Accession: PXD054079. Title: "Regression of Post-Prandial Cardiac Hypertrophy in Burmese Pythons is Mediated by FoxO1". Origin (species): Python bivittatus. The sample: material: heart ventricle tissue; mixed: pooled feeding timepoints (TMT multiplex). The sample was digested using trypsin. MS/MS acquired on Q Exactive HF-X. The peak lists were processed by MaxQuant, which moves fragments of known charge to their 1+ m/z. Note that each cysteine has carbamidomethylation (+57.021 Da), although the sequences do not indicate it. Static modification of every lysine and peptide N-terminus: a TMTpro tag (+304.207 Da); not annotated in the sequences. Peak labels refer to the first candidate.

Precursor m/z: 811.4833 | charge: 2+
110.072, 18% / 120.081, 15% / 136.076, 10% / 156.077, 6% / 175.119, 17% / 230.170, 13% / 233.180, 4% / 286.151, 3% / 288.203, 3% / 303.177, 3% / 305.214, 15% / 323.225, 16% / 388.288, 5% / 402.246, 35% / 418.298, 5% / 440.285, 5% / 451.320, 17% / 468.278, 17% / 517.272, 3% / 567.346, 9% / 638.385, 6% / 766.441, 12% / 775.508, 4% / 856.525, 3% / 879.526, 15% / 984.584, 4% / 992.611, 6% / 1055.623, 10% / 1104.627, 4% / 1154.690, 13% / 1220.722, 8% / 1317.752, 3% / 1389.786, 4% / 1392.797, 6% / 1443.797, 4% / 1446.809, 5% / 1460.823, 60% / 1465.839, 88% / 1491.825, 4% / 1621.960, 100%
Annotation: immonium Y = 136.076; y1 = 175.119; y2-NH3 = 286.151; y2 = 303.177; whole tag = 305.214; y3 = 402.246; a1 = 440.285; b1 = 468.278; y4 = 517.272; b2 = 567.346; b3 = 638.385; b4 = 766.441; y7 = 856.525; b5 = 879.526; y8 = 984.584; b6 = 992.611; y9 = 1055.623; y10 = 1154.690; b8 = 1220.722; parent = 1621.960
Best hit: YVAQLILDVQR
ID confidence: 99%
Runners-up: none
Elemental formula: C68[13C]7H125N17[15N]2O20; Calculated mass: 1620.9524 Da; Precursor mass error: -0.2 ppm; Intensity explained: 51%; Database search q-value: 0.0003; Measured neutral mass: 1620.952 Da